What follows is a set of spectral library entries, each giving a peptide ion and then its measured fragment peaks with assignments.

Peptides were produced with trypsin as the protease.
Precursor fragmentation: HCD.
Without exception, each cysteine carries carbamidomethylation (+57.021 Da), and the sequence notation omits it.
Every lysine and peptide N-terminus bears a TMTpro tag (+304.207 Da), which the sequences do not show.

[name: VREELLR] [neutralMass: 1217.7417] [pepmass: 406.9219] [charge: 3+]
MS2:
> 102.056 | 11% [imm. E]
> 110.072 | 17%
> 112.087 | 23% [imm. R-17]
> 115.087 | 15%
> 116.071 | 14%
> 120.081 | 11%
> 156.113 | 8%
> 158.093 | 22% [y1-17]
> 175.119 | 100% [y1]
> 188.648 | 9%
> 221.129 | 8%
> 271.177 | 10% [y2-17]
> 288.203 | 12% [y2]
> 305.215 | 18% [tag ion]
> 376.288 | 6% [a1]
> 395.741 | 8%
> 401.288 | 19% [y3]
> 404.284 | 14% [b1]
> 409.739 | 31% [b4^2]
> 421.310 | 6%
> 451.321 | 6%
> 452.284 | 12%
> 466.281 | 9% [b5^2]
> 521.299 | 6%
> 522.801 | 13%
> 523.305 | 14%
> 529.312 | 7%
> 529.811 | 16%
> 530.329 | 12% [y4]
> 531.316 | 29%
> 531.818 | 46%
> 543.358 | 8% [b2-17]
> 641.363 | 8% [y5-18]
> 659.374 | 23% [y5]
> 661.344 | 6%
> 775.432 | 6%
> 798.447 | 21% [y6-17]
> 860.521 | 6%
> 888.516 | 5%
> 897.515 | 8%
//
Confidence: 0.99